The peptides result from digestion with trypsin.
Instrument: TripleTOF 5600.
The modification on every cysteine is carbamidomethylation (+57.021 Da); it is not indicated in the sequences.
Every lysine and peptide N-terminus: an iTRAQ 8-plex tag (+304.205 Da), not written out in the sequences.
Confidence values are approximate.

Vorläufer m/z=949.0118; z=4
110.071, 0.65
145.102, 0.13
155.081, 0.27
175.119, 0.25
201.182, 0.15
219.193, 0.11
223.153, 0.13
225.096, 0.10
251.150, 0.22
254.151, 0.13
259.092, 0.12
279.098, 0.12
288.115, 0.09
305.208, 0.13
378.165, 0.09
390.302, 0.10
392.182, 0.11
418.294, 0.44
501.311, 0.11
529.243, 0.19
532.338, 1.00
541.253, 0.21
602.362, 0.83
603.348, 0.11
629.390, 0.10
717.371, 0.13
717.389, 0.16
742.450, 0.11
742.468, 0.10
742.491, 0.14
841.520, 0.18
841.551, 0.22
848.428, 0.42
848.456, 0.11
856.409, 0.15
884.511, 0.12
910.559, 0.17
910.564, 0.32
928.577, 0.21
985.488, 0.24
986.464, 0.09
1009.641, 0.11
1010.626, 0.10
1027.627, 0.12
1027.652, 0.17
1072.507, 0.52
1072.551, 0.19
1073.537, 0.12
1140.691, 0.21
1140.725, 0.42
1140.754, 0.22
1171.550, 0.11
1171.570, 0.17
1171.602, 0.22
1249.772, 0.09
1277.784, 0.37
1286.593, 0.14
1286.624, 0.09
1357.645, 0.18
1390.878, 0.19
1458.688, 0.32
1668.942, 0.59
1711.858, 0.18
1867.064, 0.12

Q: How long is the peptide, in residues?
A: The peptide is 33 residues long.

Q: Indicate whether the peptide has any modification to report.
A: Negative.

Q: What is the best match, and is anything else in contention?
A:
1. INPLVSVLHLYDVVNTPGVTADVSHMDTGAVVR (99%)

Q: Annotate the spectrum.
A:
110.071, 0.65 H immonium
145.102, 0.13 ?
155.081, 0.27 PG internal
175.119, 0.25 y1
201.182, 0.15 ?
219.193, 0.11 ?
223.153, 0.13 LH-CO internal
225.096, 0.10 SH internal
251.150, 0.22 LH internal
254.151, 0.13 PGV internal
259.092, 0.12 ?
279.098, 0.12 YD internal
288.115, 0.09 ?
305.208, 0.13 ?
378.165, 0.09 YDV internal
390.302, 0.10 a1
392.182, 0.11 LYD internal
418.294, 0.44 b1
501.311, 0.11 y5
529.243, 0.19 ?
532.338, 1.00 b2
541.253, 0.21 ?
602.362, 0.83 y6
603.348, 0.11 ?
629.390, 0.10 b3
717.371, 0.13 ?
717.389, 0.16 y7
742.450, 0.11 ?
742.468, 0.10 b4
742.491, 0.14 ?
841.520, 0.18 ?
841.551, 0.22 b5
848.428, 0.42 y8
848.456, 0.11 ?
856.409, 0.15 y17²⁺
884.511, 0.12 b13²⁺
910.559, 0.17 ?
910.564, 0.32 b6-H2O
928.577, 0.21 b6
985.488, 0.24 y9
986.464, 0.09 ?
1009.641, 0.11 b7-H2O
1010.626, 0.10 b7-NH3
1027.627, 0.12 ?
1027.652, 0.17 b7
1072.507, 0.52 y10
1072.551, 0.19 ?
1073.537, 0.12 ?
1140.691, 0.21 ?
1140.725, 0.42 b8
1140.754, 0.22 ?
1171.550, 0.11 ?
1171.570, 0.17 ?
1171.602, 0.22 y11
1249.772, 0.09 ?
1277.784, 0.37 b9
1286.593, 0.14 ?
1286.624, 0.09 y12
1357.645, 0.18 y13
1390.878, 0.19 b10
1458.688, 0.32 y14
1668.942, 0.59 b12
1711.858, 0.18 y17
1867.064, 0.12 b14

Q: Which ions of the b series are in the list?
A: b1, b2, b3, b4, b5, b6, b7, b8, b9, b10, b12, b13 and b14.